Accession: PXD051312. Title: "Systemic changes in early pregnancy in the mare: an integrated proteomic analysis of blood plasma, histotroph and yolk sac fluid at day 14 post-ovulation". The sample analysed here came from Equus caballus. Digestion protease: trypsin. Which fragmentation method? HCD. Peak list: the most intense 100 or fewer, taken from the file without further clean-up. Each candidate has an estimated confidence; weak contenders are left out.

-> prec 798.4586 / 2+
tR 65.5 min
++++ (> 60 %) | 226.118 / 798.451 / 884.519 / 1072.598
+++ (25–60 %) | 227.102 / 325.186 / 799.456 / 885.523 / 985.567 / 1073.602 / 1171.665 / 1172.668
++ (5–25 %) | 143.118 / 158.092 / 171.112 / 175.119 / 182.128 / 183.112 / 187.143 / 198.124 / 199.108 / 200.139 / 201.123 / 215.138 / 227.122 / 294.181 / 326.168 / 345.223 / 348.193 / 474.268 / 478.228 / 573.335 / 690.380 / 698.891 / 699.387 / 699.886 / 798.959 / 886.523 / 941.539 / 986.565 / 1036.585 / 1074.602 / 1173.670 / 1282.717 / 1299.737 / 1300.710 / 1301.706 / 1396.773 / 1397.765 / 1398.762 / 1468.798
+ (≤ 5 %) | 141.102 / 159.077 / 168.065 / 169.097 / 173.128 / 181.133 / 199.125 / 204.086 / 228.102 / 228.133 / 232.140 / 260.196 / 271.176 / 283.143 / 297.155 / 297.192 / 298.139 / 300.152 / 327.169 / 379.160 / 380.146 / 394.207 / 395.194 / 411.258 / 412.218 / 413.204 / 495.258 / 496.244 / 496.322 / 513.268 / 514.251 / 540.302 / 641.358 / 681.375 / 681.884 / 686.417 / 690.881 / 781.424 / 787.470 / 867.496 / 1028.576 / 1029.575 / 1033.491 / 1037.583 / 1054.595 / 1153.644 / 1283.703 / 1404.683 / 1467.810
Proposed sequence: KAPQVSTPTLVEIGR (99%)
Modifications: none
Precursor error: -1.0 ppm
Source protein: Albumin (ALB, P35747)
Residues: 437-451
Precursor neutral mass: 1594.903 Da
Order not shown by the fragments: none
Peak labels:
y10: 1072.598
y8: 884.519
int(PQ): 226.118
y11: 1171.665
y10 13C: 1073.602
y8 13C: 885.523
y11 13C: 1172.668
y9: 985.567
int(PQV): 325.186
y1: 175.119
y13^2: 698.891
y3: 345.223
int(TP): 199.108
y13^2 13C: 699.387
y9 13C: 986.565
y10 13C2: 1074.602
y4: 474.268
y13: 1396.773
b2: 200.139
y13^2 13C2: 699.886
int(IG-28): 143.118
int(PQ-28): 198.124
b7-17^2: 348.193
int(TL-28): 187.143
int(IG): 171.112
y5: 573.335
y11 13C2: 1173.670
int(PQ) 13C: 227.122
b2-17: 183.112
y1-17: 158.092
y8 13C2: 886.523
b2-18: 182.128
y13-17^2: 690.380
int(TL): 215.138
y2: 232.140
int(AP): 169.097
int(PQVS): 412.218
y13-17^2 13C: 690.881
int(APQ): 297.155
y7: 787.470
int(AP-28): 141.102
y14: 1467.810
y6: 686.417
b3: 297.192
int(TPT): 300.152
y10-18: 1054.595
y8-17: 867.496
y12-18^2: 641.358
int(QV): 228.133
int(PTLV): 411.258
int(PTLVE): 540.302
int(PQ-28) 13C: 199.125
int(PQVST): 513.268